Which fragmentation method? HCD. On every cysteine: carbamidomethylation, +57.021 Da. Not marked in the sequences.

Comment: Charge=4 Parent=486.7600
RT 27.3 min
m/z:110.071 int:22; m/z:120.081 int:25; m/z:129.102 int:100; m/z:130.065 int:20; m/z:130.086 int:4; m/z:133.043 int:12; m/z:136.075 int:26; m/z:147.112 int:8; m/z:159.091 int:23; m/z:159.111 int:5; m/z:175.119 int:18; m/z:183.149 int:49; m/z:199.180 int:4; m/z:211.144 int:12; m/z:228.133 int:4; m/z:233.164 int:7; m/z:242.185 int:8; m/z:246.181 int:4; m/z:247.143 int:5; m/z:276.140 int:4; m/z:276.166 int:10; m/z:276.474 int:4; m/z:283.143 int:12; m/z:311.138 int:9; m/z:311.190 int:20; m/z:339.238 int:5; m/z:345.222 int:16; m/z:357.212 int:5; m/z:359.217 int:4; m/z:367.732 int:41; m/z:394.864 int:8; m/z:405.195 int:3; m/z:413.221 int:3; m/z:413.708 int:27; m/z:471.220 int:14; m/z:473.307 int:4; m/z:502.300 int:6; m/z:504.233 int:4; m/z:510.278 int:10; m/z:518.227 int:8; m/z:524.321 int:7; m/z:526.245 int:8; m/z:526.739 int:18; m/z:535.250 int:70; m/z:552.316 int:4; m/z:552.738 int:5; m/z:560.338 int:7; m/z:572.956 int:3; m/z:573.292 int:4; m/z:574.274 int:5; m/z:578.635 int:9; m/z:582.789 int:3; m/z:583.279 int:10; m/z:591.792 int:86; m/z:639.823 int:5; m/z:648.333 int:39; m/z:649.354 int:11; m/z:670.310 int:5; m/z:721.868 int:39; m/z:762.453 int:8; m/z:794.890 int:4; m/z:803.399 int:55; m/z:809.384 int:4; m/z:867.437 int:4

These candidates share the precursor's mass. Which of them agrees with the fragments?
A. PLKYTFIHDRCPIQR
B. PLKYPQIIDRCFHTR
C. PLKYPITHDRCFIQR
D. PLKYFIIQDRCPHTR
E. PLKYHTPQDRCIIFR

The answer is D, PLKYFIIQDRCPHTR.

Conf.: highly likely, 90%
Assignments: immonium H (110.07); immonium F (120.08); immonium C(cam) (133.04); immonium Y (136.08); y1 (175.12); a2 (183.15); b2 (211.14); internal LK (242.19); y6+++ (276.14); y2 (276.17); y6+++ iso1 (276.47); internal YF-CO (283.14); internal YF (311.14); b3 (339.24); y9+++ (394.86); y6-NH3++ (405.20); y3 (413.22); y6++ (413.71); y7++ (471.22); b4 (502.30); y4 (510.28); y8-H2O++ (526.25); y8-NH3++ (526.74); y8++ (535.25); internal LKYF (552.32); y13+++ (578.64); y9-H2O++ (582.79); y9-NH3++ (583.28); y9++ (591.79); y10-NH3++ (639.82); y10++ (648.33); y5 (670.31); y11++ (721.87); b6 (762.45); y12-NH3++ (794.89); y12++ (803.40); y6-NH3 (809.38)